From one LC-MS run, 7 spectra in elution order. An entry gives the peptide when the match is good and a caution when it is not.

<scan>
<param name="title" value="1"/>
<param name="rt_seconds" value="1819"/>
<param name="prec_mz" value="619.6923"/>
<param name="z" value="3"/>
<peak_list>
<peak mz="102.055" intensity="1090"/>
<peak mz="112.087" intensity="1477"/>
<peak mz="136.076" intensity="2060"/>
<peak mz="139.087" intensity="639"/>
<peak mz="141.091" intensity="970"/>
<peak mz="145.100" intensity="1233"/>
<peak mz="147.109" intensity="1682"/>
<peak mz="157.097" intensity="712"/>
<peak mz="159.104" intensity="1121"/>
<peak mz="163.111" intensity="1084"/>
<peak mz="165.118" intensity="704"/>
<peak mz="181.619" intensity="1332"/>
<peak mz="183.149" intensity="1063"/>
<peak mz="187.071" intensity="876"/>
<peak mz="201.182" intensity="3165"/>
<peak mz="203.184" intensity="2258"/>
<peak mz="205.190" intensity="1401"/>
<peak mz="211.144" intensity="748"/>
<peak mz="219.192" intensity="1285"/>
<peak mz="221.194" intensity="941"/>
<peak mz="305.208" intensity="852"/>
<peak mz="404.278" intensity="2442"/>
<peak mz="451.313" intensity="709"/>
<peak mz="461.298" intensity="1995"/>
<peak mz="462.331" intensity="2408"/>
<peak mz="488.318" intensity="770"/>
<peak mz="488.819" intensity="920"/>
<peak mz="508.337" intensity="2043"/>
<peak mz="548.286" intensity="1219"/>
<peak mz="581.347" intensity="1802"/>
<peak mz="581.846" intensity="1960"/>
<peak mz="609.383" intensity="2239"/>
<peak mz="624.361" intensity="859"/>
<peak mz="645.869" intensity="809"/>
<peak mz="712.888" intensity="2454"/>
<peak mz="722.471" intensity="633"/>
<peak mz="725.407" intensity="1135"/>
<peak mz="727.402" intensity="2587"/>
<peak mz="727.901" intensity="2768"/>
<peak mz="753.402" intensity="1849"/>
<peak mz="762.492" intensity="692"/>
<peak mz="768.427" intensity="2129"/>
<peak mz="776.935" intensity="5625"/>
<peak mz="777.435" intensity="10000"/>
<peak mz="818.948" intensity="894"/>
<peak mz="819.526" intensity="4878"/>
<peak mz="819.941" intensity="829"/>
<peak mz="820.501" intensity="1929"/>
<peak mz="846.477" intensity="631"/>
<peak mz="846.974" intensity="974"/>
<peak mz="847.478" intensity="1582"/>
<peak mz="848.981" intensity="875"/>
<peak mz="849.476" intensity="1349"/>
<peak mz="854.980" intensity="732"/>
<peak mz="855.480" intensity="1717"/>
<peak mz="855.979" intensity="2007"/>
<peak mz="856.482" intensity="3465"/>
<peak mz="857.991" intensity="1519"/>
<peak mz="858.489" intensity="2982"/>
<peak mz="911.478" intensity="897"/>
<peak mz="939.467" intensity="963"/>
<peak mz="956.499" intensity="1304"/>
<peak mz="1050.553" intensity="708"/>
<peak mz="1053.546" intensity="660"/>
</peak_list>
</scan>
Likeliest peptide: [iTRAQ8plex]-VYEGE[Carbamidomethyl]RPLTK[iTRAQ8plex] (very weak, 25%) or [iTRAQ8plex]-VYE[Carbamidomethyl]GERPLTK[iTRAQ8plex] (very weak, 10%)
Localization is not certain.
Peak assignments (best match): immonium E = 102.06; immonium R-NH3 = 112.09; immonium Y = 136.08; intact tag = 305.21; b(1) = 404.28; y(1) = 451.31; b(6)++ = 548.29; y(7)++ = 581.35; y(7)++ isotope = 581.85; y(8)++ = 645.87; a(4) = 725.41; y(9)++ = 727.40; y(9)++ isotope = 727.90; b(4) = 753.40; y(4) = 762.49; b(5) = 939.47

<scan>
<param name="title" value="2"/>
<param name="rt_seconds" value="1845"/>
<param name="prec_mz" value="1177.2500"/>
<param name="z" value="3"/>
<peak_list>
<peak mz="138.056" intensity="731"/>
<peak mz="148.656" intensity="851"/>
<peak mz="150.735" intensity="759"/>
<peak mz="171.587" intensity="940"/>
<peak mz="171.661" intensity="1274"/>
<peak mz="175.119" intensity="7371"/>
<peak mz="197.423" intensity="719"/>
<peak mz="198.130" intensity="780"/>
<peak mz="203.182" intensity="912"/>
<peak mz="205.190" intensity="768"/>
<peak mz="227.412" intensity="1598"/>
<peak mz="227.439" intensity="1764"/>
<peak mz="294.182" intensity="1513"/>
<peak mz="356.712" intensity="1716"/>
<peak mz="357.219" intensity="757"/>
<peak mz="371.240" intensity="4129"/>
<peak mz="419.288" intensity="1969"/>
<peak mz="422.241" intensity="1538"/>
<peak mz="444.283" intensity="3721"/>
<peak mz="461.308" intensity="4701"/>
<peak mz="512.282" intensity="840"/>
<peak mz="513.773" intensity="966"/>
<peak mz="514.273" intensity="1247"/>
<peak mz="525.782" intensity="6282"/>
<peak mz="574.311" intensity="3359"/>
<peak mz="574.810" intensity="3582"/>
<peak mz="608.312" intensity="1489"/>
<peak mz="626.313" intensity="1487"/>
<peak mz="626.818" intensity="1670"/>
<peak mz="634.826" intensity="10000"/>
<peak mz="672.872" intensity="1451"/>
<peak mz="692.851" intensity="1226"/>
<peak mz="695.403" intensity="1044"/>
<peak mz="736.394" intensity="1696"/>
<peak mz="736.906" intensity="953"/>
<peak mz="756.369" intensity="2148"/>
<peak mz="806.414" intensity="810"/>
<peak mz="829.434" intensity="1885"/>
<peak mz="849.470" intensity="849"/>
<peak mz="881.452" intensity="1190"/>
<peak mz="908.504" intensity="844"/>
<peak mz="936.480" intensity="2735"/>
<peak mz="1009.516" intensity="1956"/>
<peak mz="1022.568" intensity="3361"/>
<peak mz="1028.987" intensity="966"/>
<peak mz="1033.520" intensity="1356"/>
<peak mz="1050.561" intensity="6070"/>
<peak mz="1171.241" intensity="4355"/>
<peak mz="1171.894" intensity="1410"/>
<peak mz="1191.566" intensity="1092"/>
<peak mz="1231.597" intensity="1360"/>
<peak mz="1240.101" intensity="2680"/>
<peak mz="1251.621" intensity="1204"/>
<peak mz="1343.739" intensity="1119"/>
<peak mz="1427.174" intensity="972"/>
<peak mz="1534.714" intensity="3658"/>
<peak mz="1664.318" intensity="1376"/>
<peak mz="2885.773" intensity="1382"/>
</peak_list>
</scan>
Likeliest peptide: [iTRAQ8plex]-RPQYSNPPVQGEVMEGADNQGAGEQGRPVR via the M+2 peak (strong, 90%)
Peak assignments: y(1) = 175.12; internal PPV = 294.18; y(6)++ = 356.71; y(3) = 371.24; internal PPVQ = 422.24; b(1) = 461.31; y(10)++ = 513.77; y(10)++ isotope = 514.27; b(6)++ = 525.78; b(7)++ = 574.31; b(7)++ isotope = 574.81; y(12)-NH3++ = 626.31; y(12)-NH3++ isotope = 626.82; y(12)++ = 634.83; y(6)-NH3 = 695.40; b(10)++ = 736.39; y(15)++ = 756.37; b(12)++ = 829.43; y(8)-NH3 = 881.45; y(10)-NH3 = 1009.52; a(6) = 1022.57; y(20)++ = 1028.99; b(6) = 1050.56; b(9) = 1343.74

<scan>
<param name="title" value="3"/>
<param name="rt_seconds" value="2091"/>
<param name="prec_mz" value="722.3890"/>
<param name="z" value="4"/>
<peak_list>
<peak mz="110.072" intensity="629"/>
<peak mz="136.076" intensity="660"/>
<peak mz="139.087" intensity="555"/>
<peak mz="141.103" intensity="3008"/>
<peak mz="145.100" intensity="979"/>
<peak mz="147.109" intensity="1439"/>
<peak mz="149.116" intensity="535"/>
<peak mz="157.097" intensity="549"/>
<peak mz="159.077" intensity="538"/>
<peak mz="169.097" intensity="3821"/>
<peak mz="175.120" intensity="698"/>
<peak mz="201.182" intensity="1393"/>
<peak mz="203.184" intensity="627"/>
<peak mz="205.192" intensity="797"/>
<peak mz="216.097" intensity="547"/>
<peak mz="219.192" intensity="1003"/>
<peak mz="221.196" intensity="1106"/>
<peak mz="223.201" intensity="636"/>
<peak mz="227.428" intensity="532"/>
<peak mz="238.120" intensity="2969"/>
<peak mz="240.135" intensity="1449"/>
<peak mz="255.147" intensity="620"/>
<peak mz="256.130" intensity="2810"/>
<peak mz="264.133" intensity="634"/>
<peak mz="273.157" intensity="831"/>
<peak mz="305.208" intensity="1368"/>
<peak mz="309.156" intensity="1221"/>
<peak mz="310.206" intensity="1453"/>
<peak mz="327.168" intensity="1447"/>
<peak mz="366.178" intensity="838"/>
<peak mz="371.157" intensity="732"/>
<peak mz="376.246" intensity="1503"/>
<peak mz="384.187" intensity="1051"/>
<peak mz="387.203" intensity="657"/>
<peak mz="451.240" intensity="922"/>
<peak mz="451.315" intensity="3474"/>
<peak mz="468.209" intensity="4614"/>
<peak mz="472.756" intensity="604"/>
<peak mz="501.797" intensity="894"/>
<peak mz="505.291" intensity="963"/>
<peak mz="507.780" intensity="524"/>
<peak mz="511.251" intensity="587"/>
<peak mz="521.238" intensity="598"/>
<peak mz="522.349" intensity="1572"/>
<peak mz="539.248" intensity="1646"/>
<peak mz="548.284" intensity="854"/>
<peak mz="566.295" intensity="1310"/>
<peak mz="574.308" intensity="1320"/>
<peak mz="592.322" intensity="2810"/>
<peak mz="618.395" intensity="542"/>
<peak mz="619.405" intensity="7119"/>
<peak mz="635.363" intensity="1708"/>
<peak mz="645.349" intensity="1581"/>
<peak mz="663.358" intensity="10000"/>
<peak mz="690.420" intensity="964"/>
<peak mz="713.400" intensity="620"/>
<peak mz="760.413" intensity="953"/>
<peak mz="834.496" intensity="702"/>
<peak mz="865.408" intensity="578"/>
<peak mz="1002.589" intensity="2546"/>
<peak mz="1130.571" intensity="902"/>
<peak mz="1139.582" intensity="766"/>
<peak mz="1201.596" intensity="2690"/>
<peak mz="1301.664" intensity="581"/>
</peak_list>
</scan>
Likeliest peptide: [iTRAQ8plex]-AESAPPSADAPASAVGTVPASQPAK[iTRAQ8plex] via the M+1 peak (very strong, 99%)
Peak assignments: internal AP-CO = 141.10; internal VG = 157.10; internal SA = 159.08; internal AP = 169.10; internal SQ = 216.10; internal SAP-H2O = 238.12; internal APA = 240.14; internal SAP = 256.13; y(3)++ = 310.21; internal PSAD = 371.16; b(1) = 376.25; internal PASQ = 384.19; y(1) = 451.32; internal PPSAD = 468.21; y(7)++ = 501.80; b(2) = 505.29; y(2) = 522.35; b(3)-H2O = 574.31; b(3) = 592.32; y(3) = 619.41; a(4) = 635.36; b(4)-H2O = 645.35; b(4) = 663.36; b(5) = 760.41; y(5) = 834.50; y(7) = 1002.59; b(9) = 1130.57; b(10) = 1201.60

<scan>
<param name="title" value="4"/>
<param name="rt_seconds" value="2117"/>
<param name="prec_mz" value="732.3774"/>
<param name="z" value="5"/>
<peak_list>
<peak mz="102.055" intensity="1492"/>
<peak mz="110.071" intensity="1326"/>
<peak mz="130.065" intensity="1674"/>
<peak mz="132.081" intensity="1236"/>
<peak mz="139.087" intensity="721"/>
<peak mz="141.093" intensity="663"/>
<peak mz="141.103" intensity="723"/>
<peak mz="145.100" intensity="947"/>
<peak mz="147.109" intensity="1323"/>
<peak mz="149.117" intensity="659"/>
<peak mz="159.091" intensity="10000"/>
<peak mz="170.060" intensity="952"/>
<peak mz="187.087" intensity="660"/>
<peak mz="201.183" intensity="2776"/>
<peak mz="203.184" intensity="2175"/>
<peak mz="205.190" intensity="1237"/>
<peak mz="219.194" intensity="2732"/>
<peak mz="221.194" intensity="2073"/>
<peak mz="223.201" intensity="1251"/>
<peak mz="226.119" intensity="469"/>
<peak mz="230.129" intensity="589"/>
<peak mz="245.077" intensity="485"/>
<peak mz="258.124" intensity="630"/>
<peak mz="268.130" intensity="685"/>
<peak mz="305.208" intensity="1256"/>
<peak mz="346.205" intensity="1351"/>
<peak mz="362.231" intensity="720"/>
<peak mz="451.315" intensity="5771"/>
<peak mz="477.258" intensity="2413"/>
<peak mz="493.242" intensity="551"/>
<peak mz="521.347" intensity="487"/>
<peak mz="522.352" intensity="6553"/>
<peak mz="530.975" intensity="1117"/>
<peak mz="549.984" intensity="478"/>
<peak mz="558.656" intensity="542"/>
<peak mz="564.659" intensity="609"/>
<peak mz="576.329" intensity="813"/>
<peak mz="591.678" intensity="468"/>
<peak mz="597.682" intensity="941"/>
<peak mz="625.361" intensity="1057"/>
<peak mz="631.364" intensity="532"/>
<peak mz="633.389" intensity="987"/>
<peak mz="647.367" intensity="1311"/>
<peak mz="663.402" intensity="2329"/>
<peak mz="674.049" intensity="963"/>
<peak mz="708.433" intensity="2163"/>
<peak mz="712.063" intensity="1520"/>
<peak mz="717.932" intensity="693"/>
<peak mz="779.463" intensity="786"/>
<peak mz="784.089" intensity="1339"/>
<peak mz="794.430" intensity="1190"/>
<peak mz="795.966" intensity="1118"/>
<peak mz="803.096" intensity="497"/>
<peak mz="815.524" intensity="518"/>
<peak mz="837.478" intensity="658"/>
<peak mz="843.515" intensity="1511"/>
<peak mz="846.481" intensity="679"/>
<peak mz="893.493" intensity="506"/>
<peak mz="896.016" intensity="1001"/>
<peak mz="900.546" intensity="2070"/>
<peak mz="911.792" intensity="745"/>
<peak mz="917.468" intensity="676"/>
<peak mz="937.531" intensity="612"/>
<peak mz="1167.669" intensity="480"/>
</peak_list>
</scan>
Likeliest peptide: [iTRAQ8plex]-GDVAFVK[iTRAQ8plex]HQTVTQNTN[Deamidated]GNNDEAWAK[iTRAQ8plex] (weak, 50%) or [iTRAQ8plex]-GDVAFVK[iTRAQ8plex]HQTVTQN[Deamidated]TNGNNDEAWAK[iTRAQ8plex] (very weak, 10%) or [iTRAQ8plex]-GDVAFVK[iTRAQ8plex]HQTVTQNTNGN[Deamidated]NDEAWAK[iTRAQ8plex] (very weak, 10%) or [iTRAQ8plex]-GDVAFVK[iTRAQ8plex]HQTVTQNTNGNN[Deamidated]DEAWAK[iTRAQ8plex] (very weak, 10%)
Localization is not certain.
Peak assignments (best match): immonium E = 102.06; immonium H = 110.07; immonium W = 159.09; internal AW-CO = 230.13; internal DE = 245.08; internal AW = 258.12; intact tag = 305.21; y(3)-NH3++ = 346.21; b(1) = 362.23; y(1) = 451.32; b(2) = 477.26; y(2) = 522.35; b(9)+++ = 530.98; b(10)+++ = 564.66; b(3) = 576.33; b(11)+++ = 597.68; b(12)+++ = 631.36; b(4) = 647.37; b(7)++ = 663.40; b(13)+++ = 674.05; y(3) = 708.43; b(14)+++ = 712.06; y(4) = 779.46; b(16)+++ = 784.09; b(5) = 794.43; b(9)++ = 795.97; b(17)+++ = 803.10; b(10)-H2O++ = 837.48; b(10)++ = 846.48; b(6) = 893.49; b(11)++ = 896.02; b(20)+++ = 917.47; b(12)-H2O++ = 937.53

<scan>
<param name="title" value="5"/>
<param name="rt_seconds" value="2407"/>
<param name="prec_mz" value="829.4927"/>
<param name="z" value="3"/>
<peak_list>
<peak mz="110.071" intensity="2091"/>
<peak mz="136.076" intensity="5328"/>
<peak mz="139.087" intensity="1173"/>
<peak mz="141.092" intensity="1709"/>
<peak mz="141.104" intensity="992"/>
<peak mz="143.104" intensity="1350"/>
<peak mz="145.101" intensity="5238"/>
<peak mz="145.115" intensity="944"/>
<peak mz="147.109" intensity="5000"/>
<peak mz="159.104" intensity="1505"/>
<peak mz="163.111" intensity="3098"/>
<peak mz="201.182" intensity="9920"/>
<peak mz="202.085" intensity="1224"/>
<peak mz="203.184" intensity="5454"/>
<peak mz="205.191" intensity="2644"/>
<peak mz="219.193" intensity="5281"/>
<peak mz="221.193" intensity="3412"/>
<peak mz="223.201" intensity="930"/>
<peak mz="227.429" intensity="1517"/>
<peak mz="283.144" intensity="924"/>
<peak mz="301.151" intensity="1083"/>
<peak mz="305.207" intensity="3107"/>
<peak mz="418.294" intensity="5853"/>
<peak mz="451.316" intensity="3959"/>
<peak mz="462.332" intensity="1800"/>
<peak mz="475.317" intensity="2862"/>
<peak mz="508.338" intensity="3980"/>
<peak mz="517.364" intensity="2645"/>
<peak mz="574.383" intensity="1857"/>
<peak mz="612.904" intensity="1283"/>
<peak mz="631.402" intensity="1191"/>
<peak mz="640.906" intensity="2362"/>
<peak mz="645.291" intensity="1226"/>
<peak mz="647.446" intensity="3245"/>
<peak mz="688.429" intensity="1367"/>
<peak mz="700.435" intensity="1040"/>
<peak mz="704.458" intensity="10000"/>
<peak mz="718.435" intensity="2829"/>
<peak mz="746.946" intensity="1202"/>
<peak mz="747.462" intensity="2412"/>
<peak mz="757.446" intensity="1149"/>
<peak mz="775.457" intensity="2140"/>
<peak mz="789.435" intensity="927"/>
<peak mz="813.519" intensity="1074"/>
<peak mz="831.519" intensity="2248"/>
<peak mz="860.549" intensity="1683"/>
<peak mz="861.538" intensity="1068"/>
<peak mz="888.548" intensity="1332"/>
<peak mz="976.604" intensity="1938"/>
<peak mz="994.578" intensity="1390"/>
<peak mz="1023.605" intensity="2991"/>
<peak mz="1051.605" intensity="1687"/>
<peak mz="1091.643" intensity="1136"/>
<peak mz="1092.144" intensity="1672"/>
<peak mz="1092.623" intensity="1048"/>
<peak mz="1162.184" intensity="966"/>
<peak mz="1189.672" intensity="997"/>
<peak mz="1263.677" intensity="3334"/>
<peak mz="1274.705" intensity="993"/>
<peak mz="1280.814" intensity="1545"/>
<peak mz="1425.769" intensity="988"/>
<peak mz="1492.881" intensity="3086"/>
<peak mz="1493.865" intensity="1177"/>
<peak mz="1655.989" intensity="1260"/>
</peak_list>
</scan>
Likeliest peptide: no reliable match

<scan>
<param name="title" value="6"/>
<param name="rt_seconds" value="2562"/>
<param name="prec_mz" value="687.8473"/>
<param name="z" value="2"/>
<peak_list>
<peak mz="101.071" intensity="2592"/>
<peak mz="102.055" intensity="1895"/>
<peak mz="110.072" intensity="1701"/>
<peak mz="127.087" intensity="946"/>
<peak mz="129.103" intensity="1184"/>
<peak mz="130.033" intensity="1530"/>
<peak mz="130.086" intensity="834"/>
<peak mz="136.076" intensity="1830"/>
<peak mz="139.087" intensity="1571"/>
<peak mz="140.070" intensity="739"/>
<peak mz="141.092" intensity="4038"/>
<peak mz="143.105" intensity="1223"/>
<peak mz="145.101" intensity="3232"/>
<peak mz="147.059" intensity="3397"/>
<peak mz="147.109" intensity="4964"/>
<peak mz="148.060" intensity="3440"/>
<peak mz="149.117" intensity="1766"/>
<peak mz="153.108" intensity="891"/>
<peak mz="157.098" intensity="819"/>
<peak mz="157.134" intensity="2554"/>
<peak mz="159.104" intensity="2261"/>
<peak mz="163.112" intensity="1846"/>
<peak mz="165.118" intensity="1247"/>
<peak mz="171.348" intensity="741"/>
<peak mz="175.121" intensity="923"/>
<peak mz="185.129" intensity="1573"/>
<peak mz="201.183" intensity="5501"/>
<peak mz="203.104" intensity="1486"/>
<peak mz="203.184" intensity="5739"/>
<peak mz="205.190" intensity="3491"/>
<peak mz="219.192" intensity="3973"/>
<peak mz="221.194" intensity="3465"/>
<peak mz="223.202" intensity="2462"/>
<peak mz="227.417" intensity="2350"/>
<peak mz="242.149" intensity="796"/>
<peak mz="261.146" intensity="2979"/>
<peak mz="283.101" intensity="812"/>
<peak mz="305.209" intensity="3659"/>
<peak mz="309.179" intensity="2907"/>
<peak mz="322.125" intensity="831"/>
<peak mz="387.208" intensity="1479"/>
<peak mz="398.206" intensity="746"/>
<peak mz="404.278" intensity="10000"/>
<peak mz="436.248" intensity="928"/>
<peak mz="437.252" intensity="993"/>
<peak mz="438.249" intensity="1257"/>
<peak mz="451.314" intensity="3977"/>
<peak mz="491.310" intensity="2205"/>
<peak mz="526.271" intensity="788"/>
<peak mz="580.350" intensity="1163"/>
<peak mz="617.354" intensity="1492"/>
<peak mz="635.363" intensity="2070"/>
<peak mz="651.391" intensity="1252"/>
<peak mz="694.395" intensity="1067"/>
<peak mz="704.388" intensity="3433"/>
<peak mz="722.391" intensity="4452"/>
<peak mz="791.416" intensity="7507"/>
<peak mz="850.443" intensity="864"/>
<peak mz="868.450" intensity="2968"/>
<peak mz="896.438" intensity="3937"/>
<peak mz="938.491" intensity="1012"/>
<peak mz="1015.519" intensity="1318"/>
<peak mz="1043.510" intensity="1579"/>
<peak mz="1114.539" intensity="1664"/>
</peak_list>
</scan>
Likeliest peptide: [iTRAQ8plex]-VSSGSC[Propionamide]FALE (strong, 90%)
Peak assignments: immonium E = 102.06; y(1) = 148.06; y(2) = 261.15; intact tag = 305.21; b(1) = 404.28; b(2) = 491.31; b(4)-H2O = 617.35; b(4) = 635.36; a(5) = 694.40; b(5)-H2O = 704.39; b(5) = 722.39; a(6) = 868.45; b(6) = 896.44; b(7) = 1043.51; b(8) = 1114.54

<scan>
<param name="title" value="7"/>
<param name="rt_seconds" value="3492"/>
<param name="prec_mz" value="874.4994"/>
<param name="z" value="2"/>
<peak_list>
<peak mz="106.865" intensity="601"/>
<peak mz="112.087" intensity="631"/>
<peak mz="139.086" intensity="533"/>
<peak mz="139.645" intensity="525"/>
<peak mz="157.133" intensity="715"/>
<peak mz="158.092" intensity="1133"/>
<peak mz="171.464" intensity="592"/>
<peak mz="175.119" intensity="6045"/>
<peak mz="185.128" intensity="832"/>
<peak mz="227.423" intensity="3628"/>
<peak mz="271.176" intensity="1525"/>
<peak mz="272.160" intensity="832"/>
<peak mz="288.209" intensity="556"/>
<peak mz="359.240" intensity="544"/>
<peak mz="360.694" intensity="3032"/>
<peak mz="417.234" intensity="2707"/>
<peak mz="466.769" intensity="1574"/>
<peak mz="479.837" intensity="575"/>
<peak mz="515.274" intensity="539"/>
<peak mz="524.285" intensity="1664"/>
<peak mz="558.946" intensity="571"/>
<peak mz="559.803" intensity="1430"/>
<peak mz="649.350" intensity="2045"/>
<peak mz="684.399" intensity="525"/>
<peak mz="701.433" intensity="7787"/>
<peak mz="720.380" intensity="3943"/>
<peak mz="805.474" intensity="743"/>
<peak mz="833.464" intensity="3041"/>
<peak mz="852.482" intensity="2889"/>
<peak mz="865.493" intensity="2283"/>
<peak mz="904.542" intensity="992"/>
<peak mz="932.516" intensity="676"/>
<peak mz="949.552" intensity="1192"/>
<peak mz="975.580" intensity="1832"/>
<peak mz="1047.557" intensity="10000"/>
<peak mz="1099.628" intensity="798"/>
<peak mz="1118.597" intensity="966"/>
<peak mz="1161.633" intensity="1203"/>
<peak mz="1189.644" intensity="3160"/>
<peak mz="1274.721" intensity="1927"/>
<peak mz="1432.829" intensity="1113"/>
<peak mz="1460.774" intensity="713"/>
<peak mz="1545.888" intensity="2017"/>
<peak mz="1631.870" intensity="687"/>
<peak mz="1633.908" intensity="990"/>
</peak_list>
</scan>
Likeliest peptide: [iTRAQ8plex]-TGE[Carbamidomethyl]AIVDAALSALR (moderate, 70%)
Peak assignments: immonium R-NH3 = 112.09; internal AI-CO = 157.13; y(1)-NH3 = 158.09; y(1) = 175.12; internal AI = 185.13; y(2)-NH3 = 271.18; internal ALS = 272.16; y(2) = 288.21; y(3) = 359.24; b(3) = 649.35; y(7)-NH3 = 684.40; y(7) = 701.43; b(4) = 720.38; a(5) = 805.47; b(5) = 833.46; precursor-H2O++ = 865.49; b(7) = 1047.56; y(11) = 1099.63; b(8) = 1118.60; a(9) = 1161.63; b(9) = 1189.64; b(12) = 1460.77

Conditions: The sample was taken from Capra hircus. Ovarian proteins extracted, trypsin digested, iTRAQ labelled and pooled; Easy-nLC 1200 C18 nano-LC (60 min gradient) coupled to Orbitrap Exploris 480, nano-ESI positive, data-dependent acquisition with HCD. Conditions of this sample: strain: Anhui white goat; material: ovary; itraq mix: prepubertal and pubertal ovaries. Cleaved with trypsin.